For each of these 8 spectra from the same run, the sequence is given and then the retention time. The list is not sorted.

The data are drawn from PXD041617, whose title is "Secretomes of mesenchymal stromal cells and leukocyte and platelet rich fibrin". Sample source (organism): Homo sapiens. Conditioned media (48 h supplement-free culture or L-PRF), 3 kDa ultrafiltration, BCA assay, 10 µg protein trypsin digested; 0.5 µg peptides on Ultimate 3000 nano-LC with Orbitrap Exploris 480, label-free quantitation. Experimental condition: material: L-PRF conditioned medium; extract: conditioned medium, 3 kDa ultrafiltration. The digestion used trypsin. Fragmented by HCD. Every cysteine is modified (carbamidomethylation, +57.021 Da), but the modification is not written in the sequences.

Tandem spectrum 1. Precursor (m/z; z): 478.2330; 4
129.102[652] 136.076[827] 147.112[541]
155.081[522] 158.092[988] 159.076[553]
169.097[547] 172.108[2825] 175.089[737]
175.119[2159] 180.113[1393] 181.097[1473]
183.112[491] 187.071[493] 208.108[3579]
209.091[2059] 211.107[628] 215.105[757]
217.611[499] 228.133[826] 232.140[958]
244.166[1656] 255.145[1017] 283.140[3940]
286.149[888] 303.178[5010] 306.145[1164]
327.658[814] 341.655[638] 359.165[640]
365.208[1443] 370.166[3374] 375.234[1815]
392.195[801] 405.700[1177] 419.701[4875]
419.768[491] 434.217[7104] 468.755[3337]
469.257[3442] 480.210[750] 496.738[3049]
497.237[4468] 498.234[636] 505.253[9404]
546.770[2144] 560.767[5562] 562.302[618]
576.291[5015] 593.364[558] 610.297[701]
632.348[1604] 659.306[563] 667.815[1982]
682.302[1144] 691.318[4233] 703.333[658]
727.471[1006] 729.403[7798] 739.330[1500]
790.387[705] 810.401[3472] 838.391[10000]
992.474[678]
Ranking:
* SRDWHGVPGQVDAAMAGR | 0.99
What each peak is:
* 175.119 = y1 +R
* 232.140 = y2 +G
* 303.178 = y3 +A
* 434.217 = y4 +M
* 217.611 = y4^2
* 505.253 = y5 +A
* 576.291 = y6 +A
* 691.318 = y7 +D
* 790.387 = y8 +V
* 359.165 = b3 +SRD
* 682.302 = b5 +WH
* 341.655 = b5^2
* 739.330 = b6 +G
* 370.166 = b6^2
* 838.391 = b7 +V
* 419.701 = b7^2
* 992.474 = b9 +PG
* 496.738 = b9^2
* 560.767 = b10^2 +Q
* 610.297 = b11^2 +V
* 667.815 = b12^2 +D
* 703.333 = b13^2 +A
* 158.092 = y1-NH3
* 286.149 = y3-NH3
* 659.306 = b12-NH3^2
* 810.401 = a7
* 155.081 = internal PG
* 159.076 = internal DA-CO
* 187.071 = internal DA
* 228.133 = internal QV
* 283.140 = internal PGQ
* 497.237 = internal PGQVD
Eluted at 45.7 min

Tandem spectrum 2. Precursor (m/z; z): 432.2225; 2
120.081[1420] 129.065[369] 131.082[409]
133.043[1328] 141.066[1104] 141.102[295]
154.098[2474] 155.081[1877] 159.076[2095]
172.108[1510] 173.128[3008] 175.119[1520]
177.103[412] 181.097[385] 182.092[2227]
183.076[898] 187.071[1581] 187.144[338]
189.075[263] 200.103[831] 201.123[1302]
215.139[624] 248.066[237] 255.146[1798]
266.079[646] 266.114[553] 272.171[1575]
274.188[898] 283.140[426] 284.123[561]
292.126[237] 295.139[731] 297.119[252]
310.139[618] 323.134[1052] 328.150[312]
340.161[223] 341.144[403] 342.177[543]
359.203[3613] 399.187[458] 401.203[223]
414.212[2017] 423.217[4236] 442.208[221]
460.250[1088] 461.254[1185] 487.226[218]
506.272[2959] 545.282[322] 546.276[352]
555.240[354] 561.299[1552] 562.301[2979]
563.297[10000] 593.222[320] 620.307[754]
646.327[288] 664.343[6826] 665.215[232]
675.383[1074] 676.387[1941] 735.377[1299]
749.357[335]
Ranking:
* QATGFSPR | 0.99
What each peak is:
* 175.119 = y1 +R
* 272.171 = y2 +P
* 359.203 = y3 +S
* 506.272 = y4 +F
* 563.297 = y5 +G
* 664.343 = y6 +T
* 735.377 = y7 +A
* 200.103 = b2 +QA
* 255.146 = y2-NH3
* 342.177 = y3-NH3
* 545.282 = y5-H2O
* 646.327 = y6-H2O
* 182.092 = b2-H2O
* 183.076 = b2-NH3
* 283.140 = b3-H2O
* 284.123 = b3-NH3
* 340.161 = b4-H2O
* 341.144 = b4-NH3
* 487.226 = b5-H2O
* 172.108 = a2
* 423.217 = precursor-H2O^2
* 131.082 = internal TG-CO
* 141.066 = internal TG-H2O
* 159.076 = internal TG
* 120.081 = immonium F
Eluted at 24.6 min

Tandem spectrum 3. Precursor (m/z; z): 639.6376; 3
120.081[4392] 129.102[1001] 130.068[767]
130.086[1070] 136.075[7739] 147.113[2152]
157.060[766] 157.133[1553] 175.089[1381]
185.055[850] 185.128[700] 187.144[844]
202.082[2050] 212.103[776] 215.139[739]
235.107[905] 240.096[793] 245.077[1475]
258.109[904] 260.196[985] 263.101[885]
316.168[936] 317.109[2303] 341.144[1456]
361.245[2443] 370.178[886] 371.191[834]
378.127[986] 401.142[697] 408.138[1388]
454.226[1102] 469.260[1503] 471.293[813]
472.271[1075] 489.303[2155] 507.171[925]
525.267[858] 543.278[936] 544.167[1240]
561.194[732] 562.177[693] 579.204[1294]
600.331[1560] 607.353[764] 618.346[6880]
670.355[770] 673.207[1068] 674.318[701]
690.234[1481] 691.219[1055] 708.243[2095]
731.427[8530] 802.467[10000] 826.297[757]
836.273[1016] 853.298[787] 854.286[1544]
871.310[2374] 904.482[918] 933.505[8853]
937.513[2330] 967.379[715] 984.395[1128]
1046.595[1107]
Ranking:
* SNDFDEYIMAIEQTIK | 0.99
What each peak is:
* 147.113 = y1 +K
* 260.196 = y2 +I
* 361.245 = y3 +T
* 489.303 = y4 +Q
* 618.346 = y5 +E
* 731.427 = y6 +I
* 802.467 = y7 +A
* 933.505 = y8 +M
* 1046.595 = y9 +I
* 202.082 = b2 +SN
* 317.109 = b3 +D
* 579.204 = b5 +FD
* 708.243 = b6 +E
* 871.310 = b7 +Y
* 984.395 = b8 +I
* 129.102 = y1-H2O
* 130.086 = y1-NH3
* 471.293 = y4-H2O
* 600.331 = y5-H2O
* 185.055 = b2-NH3
* 561.194 = b5-H2O
* 562.177 = b5-NH3
* 690.234 = b6-H2O
* 691.219 = b6-NH3
* 853.298 = b7-H2O
* 854.286 = b7-NH3
* 157.133 = internal AI-CO
* 185.128 = internal AI
* 187.144 = internal TI-CO
* 215.139 = internal TI
* 235.107 = internal DF-CO
* 240.096 = internal EQ-H2O
* 245.077 = internal DE
* 258.109 = internal EQ
* 263.101 = internal DF
* 316.168 = internal IMA
* 371.191 = internal IEQ
* 378.127 = internal DFD
* 408.138 = internal DEY
* 507.171 = internal DFDE
* 120.081 = immonium F
* 136.075 = immonium Y
Eluted at 157.5 min

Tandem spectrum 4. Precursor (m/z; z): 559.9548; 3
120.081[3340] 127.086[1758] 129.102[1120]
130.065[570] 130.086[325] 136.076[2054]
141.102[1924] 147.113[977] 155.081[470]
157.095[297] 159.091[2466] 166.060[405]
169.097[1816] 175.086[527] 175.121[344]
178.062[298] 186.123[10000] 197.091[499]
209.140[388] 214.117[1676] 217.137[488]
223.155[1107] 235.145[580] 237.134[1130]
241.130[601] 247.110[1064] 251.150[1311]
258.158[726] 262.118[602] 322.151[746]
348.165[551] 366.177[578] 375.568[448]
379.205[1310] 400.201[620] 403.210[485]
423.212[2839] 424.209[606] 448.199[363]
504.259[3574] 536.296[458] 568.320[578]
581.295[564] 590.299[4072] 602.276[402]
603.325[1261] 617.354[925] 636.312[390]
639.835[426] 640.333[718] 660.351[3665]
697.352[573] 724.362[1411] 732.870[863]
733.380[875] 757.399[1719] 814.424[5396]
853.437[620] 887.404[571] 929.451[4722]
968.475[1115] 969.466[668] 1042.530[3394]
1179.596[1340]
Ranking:
* NVWVHLDGPGVTRPM | 0.99
What each peak is:
* 247.110 = y2 +PM
* 403.210 = y3 +R
* 504.259 = y4 +T
* 603.325 = y5 +V
* 660.351 = y6 +G
* 757.399 = y7 +P
* 379.205 = y7^2
* 814.424 = y8 +G
* 929.451 = y9 +D
* 1042.530 = y10 +L
* 1179.596 = y11 +H
* 590.299 = y11^2
* 639.835 = y12^2 +V
* 732.870 = y13^2 +W
* 214.117 = b2 +NV
* 400.201 = b3 +W
* 581.295 = y11-H2O^2
* 724.362 = y13-NH3^2
* 197.091 = b2-NH3
* 424.209 = b7-NH3^2
* 186.123 = a2
* 127.086 = internal GP-CO
* 155.081 = internal GP
* 209.140 = internal VH-CO
* 223.155 = internal HL-CO
* 237.134 = internal VH
* 251.150 = internal HL
* 258.158 = internal TR
* 366.177 = internal HLD
* 423.212 = internal WVH
* 536.296 = internal WVHL
* 159.091 = immonium W
Eluted at 78.3 min

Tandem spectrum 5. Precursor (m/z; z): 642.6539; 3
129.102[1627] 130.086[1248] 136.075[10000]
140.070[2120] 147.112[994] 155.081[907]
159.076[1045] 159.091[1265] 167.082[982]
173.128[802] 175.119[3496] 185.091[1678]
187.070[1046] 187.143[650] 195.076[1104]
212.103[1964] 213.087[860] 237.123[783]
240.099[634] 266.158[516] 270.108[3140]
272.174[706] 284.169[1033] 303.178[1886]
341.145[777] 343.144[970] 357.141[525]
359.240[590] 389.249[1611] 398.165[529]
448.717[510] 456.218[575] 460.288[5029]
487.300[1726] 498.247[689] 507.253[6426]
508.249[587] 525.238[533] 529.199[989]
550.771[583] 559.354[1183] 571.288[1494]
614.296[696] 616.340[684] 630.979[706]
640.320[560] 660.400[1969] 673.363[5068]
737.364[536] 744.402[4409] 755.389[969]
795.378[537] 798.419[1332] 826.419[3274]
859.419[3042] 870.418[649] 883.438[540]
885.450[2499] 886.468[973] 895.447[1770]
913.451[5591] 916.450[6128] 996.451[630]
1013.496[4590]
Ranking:
* WLRDPSASPGDAGEQAIR | 0.99
What each peak is:
* 175.119 = y1 +R
* 359.240 = y3 +AI
* 487.300 = y4 +Q
* 616.340 = y5 +E
* 673.363 = y6 +G
* 744.402 = y7 +A
* 859.419 = y8 +D
* 916.450 = y9 +G
* 1013.496 = y10 +P
* 507.253 = y10^2
* 550.771 = y11^2 +S
* 571.288 = b4
* 755.389 = b6 +PS
* 826.419 = b7 +A
* 913.451 = b8 +S
* 498.247 = y10-H2O^2
* 737.364 = b6-H2O
* 895.447 = b8-H2O
* 448.717 = b8-NH3^2
* 272.174 = a2
* 798.419 = a7
* 885.450 = a8
* 155.081 = internal PG
* 159.076 = internal SA
* 167.082 = internal PS-H2O
* 185.091 = internal PS
* 187.070 = internal DA
* 213.087 = internal DP
* 270.108 = internal PGD
* 341.145 = internal PGDA
* 357.141 = internal SPGD
* 398.165 = internal PGDAG
* 456.218 = internal RDPS
* 159.091 = immonium W
Eluted at 46.2 min

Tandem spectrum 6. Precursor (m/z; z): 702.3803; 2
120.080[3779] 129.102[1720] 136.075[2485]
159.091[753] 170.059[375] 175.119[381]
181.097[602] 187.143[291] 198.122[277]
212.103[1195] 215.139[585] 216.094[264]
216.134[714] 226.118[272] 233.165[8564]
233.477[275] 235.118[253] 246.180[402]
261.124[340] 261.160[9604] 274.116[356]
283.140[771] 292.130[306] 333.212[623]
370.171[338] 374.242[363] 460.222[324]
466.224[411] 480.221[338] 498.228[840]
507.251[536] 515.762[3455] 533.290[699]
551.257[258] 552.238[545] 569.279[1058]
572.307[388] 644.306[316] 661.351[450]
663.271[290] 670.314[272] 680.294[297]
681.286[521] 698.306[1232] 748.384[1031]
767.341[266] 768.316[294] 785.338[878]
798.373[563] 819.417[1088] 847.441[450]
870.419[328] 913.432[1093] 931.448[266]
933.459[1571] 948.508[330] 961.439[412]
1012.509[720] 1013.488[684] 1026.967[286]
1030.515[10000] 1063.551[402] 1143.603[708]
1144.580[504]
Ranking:
* FLIPNASQAESKV | 0.99
What each peak is:
* 246.180 = y2 +KV
* 333.212 = y3 +S
* 533.290 = y5 +AE
* 661.351 = y6 +Q
* 748.384 = y7 +S
* 819.417 = y8 +A
* 933.459 = y9 +N
* 1030.515 = y10 +P
* 515.762 = y10^2
* 1143.603 = y11 +I
* 572.307 = y11^2
* 261.160 = b2 +FL
* 374.242 = b3 +I
* 1012.509 = y10-H2O
* 1013.488 = y10-NH3
* 507.251 = y10-NH3^2
* 233.165 = a2
* 198.122 = internal SK-H2O
* 212.103 = internal PN
* 216.134 = internal SK
* 283.140 = internal PNA
* 370.171 = internal PNAS
* 498.228 = internal PNASQ
* 120.080 = immonium F
Eluted at 75.8 min

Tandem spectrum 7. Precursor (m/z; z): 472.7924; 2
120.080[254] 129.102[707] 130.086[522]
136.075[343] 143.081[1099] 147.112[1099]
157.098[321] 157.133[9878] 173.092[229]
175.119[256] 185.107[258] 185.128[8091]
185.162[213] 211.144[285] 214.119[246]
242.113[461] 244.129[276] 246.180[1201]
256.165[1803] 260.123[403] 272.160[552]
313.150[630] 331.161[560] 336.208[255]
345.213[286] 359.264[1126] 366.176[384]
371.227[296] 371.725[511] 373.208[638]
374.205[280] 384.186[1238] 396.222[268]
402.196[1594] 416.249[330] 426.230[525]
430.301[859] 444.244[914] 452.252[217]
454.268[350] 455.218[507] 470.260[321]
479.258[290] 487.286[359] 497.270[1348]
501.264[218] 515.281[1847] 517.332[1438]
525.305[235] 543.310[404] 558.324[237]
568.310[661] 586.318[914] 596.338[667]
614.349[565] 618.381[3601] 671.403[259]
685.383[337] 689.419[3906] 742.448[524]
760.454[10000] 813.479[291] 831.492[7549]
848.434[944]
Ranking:
* IAAATSALVK | 0.99
What each peak is:
* 147.112 = y1 +K
* 246.180 = y2 +V
* 359.264 = y3 +L
* 430.301 = y4 +A
* 517.332 = y5 +S
* 618.381 = y6 +T
* 689.419 = y7 +A
* 345.213 = y7^2
* 760.454 = y8 +A
* 831.492 = y9 +A
* 416.249 = y9^2
* 185.128 = b2 +IA
* 256.165 = b3 +A
* 515.281 = b6 +ATS
* 586.318 = b7 +A
* 129.102 = y1-H2O
* 130.086 = y1-NH3
* 671.403 = y7-H2O
* 336.208 = y7-H2O^2
* 742.448 = y8-H2O
* 371.725 = y8-H2O^2
* 813.479 = y9-H2O
* 497.270 = b6-H2O
* 568.310 = b7-H2O
* 157.133 = a2
* 487.286 = a6
* 558.324 = a7
* 143.081 = internal AA
* 173.092 = internal AT
* 214.119 = internal AAA
* 242.113 = internal ATS-H2O
* 244.129 = internal AAT
* 260.123 = internal ATS
* 272.160 = internal SAL
* 331.161 = internal AATS
* 371.227 = internal SALV
* 373.208 = internal TSAL
Eluted at 35.3 min

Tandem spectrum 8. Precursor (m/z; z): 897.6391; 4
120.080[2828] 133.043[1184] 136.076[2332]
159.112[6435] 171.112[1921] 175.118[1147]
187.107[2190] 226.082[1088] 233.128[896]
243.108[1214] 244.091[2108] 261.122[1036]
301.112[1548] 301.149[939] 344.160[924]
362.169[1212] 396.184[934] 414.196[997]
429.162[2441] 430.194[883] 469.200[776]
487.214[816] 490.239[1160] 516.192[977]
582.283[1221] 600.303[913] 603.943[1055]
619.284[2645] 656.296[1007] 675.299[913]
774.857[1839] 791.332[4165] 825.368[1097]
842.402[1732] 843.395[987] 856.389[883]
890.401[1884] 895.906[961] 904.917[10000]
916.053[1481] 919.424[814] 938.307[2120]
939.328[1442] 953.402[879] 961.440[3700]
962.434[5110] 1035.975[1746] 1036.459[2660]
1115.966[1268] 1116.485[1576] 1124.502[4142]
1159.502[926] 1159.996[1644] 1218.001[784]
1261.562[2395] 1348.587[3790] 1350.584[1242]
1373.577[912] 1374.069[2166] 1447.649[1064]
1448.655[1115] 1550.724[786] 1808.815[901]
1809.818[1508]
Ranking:
* SVNEGLNQPTDDSCFDPYTVSHYAVGDEWER | 0.99
What each peak is:
* 175.118 = y1 +R
* 490.239 = y3 +WE
* 619.284 = y4 +E
* 791.332 = y6 +GD
* 890.401 = y7 +V
* 961.440 = y8 +A
* 1124.502 = y9 +Y
* 1261.562 = y10 +H
* 1348.587 = y11 +S
* 1447.649 = y12 +V
* 774.857 = y13^2 +T
* 856.389 = y14^2 +Y
* 1808.815 = y15 +P
* 904.917 = y15^2
* 962.434 = y16^2 +D
* 1035.975 = y17^2 +F
* 1115.966 = y18^2 +C
* 1159.502 = y19^2 +S
* 1373.577 = y23^2
* 916.053 = y23^3
* 187.107 = b2 +SV
* 301.149 = b3 +N
* 430.194 = b4 +E
* 487.214 = b5 +G
* 600.303 = b6 +L
* 842.402 = b8 +NQ
* 895.906 = y15-H2O^2
* 469.200 = b5-H2O
* 582.283 = b6-H2O
* 825.368 = b8-NH3
* 159.112 = a2
* 171.112 = internal GL
* 226.082 = internal NE-H2O
* 233.128 = internal PY-CO
* 243.108 = internal NQ
* 244.091 = internal NE
* 261.122 = internal PY
* 301.112 = internal NEG
* 344.160 = internal PYT-H2O
* 362.169 = internal PYT
* 414.196 = internal NEGL
* 429.162 = internal PTDD
* 516.192 = internal PTDDS
* 120.080 = immonium F
* 133.043 = immonium C(cam)
* 136.076 = immonium Y
* 1159.996 = y19^2 M+1
* 1374.069 = y23^2 M+1
* 1448.655 = y12 M+1
* 1809.818 = y15 M+1
Eluted at 110.9 min